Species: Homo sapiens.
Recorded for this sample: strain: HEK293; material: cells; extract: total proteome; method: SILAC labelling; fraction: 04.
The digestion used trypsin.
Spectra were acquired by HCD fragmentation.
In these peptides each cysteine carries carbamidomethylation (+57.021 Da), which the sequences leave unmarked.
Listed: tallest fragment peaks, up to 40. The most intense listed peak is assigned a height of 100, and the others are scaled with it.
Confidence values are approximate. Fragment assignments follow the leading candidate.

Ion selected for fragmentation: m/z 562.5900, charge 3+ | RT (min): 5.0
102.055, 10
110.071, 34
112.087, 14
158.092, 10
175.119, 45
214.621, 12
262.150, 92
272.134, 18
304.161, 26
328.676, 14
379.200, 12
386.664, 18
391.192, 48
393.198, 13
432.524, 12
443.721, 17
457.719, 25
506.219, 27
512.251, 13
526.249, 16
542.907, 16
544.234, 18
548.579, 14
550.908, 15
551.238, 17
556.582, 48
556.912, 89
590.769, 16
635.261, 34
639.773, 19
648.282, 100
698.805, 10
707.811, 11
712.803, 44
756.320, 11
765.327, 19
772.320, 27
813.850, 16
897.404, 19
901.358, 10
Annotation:
175.12: y1
262.15: y2
391.19: y3
506.22: y4
635.26: y5
772.32: y6
386.66: y6^2
901.36: y7
707.81: y11^2
765.33: y12^2
272.13: b2
214.62: b3^2
328.68: b5^2
393.20: b6^2
457.72: b7^2
526.25: b8^2
590.77: b9^2
648.28: b10^2
712.80: b11^2
756.32: b12^2
158.09: y1-NH3
698.81: y11-H2O^2
897.40: b7-NH3
639.77: b10-NH3^2
556.58: precursor-H2O^3
556.91: precursor-NH3^3
102.06: imm E
110.07: imm H
112.09: imm R-NH3
Suggested sequence: RDRVEEEHEDESR [90%]
Explained intensity: 83%
Bonds covered: 11 of 12
Species: Homo sapiens
Observed mass: 1684.748 Da
Order not fixed by the main ion series: V4-E5